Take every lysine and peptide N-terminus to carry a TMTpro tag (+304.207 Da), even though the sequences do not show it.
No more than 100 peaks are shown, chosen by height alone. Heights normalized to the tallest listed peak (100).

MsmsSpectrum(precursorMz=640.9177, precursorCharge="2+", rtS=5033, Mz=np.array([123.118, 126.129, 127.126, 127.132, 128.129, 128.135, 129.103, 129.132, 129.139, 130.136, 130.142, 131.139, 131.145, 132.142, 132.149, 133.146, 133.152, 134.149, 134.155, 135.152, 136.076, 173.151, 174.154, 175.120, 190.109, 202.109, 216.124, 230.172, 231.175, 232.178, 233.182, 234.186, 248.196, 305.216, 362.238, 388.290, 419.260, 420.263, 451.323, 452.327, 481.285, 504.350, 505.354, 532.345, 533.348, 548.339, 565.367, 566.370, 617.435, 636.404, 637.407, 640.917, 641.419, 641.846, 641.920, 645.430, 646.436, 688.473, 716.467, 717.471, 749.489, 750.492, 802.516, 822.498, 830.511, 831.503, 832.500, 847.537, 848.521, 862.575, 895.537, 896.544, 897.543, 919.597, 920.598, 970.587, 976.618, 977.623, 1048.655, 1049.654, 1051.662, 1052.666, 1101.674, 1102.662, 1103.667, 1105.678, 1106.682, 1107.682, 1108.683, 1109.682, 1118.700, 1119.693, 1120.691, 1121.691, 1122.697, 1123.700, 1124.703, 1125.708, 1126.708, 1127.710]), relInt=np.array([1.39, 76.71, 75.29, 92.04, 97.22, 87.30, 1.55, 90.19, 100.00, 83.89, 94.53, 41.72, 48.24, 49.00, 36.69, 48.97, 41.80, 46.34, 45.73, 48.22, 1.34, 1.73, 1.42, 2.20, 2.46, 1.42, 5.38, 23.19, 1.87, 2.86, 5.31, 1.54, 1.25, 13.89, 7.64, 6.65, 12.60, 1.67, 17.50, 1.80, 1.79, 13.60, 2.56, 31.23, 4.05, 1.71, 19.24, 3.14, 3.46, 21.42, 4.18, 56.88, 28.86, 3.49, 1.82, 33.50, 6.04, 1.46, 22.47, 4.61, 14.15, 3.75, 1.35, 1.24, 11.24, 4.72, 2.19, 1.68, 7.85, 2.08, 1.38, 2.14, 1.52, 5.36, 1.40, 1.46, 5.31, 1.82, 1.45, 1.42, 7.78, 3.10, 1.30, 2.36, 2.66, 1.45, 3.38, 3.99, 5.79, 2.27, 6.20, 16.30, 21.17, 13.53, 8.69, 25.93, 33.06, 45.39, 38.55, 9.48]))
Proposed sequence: GGILANK (prob. 0.98)
Molecular formula: C45[13C]14H103N11[15N]4O15; Precursor error: +7.7 ppm; Backbone bonds with an ion: 6 of 6; Protein's organism: Mus musculus; Measured neutral mass: 1279.821 Da
Fragment assignments: 451.32 (y(1) +K); 565.37 (y(2) +N); 636.40 (y(3) +A); 749.49 (y(4) +L); 862.58 (y(5) +I); 919.60 (y(6) +G); 362.24 (b(1) +G); 419.26 (b(2) +G); 532.35 (b(3) +I); 645.43 (b(4) +L); 716.47 (b(5) +A); 830.51 (b(6) +N); 548.34 (y(2)-NH3); 504.35 (a(3)); 617.44 (a(4)); 688.47 (a(5)); 802.52 (a(6)); 640.92 (prec++); 305.22 (cleaved tag); 126.13 (reporter); 127.13 (reporter); 127.13 (reporter); 128.13 (reporter); 128.14 (reporter); 129.13 (reporter); 129.14 (reporter); 130.14 (reporter); 130.14 (reporter); 131.14 (reporter); 131.15 (reporter); 132.14 (reporter); 132.15 (reporter); 133.15 (reporter); 133.15 (reporter); 134.15 (reporter); 134.16 (reporter); 135.15 (reporter); 420.26 (b(2) iso1); 452.33 (y(1) iso1); 505.35 (a(3) iso1); 533.35 (b(3) iso1); 566.37 (y(2) iso1); 637.41 (y(3) iso1); 641.42 (prec++ iso1); 641.92 (prec++ iso2); 646.44 (b(4) iso1); 717.47 (b(5) iso1); 750.49 (y(4) iso1); 920.60 (y(6) iso1)

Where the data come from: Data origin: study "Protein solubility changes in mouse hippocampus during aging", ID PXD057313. Species: Mus musculus. Hippocampal tissue fractions run on short gels, in-gel trypsin digestion, TMT18-plex labelling, pooled, basic pH RP fractionation, nano C18 90 min gradient LC-MS/MS on Orbitrap Exploris 480, data-dependent HCD. Sample details: run type: fraction series; material: hippocampus; fraction: 10. enzyme=trypsin. Peptides were fragmented with HCD and the spectra were recorded on Orbitrap Exploris 480.